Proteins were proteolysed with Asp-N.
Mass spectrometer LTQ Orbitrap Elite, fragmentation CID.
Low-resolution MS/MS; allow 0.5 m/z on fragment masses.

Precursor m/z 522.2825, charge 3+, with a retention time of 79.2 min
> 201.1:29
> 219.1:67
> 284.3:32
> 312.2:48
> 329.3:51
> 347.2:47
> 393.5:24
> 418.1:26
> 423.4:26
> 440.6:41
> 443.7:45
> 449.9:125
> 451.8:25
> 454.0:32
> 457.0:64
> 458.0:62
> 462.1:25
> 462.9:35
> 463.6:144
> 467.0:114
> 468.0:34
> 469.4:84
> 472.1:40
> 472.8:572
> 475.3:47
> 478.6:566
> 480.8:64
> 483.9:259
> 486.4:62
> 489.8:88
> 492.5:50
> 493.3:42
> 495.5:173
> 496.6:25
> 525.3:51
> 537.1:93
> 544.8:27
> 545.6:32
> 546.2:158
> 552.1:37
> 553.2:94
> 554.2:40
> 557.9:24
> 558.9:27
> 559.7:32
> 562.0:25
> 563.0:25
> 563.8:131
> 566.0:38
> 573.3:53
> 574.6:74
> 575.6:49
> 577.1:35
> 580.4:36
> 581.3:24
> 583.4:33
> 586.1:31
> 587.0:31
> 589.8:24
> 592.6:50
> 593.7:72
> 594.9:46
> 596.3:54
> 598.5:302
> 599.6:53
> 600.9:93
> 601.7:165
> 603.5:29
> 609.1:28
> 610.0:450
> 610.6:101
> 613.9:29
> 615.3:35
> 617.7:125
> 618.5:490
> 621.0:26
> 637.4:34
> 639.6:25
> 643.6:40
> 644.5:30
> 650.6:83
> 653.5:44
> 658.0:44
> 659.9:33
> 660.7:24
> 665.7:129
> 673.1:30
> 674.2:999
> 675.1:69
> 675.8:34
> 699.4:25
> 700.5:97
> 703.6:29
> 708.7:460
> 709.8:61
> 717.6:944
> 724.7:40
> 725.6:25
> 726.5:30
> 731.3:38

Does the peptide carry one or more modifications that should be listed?
No.

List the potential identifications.
DTKLYERALQQSL, confident, 99%

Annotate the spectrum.
y2+: 219.1
y3+: 347.2
b11+++: 449.9
y8++: 472.8
y4+: 475.3
b9-H2O++: 537.1
b9++: 546.2
b10-H2O++: 600.9
b10++: 610.0
b11++: 674.2
b12++: 717.6

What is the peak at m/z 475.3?
m/z 475.3 is assigned as y4+, that is, the last 4 residues (QQSL), charge 1+.

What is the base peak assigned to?
The peak at m/z 674.2 is the ion b11++, which here means the first 11 residues (DTKLYERALQQ), charge 2+.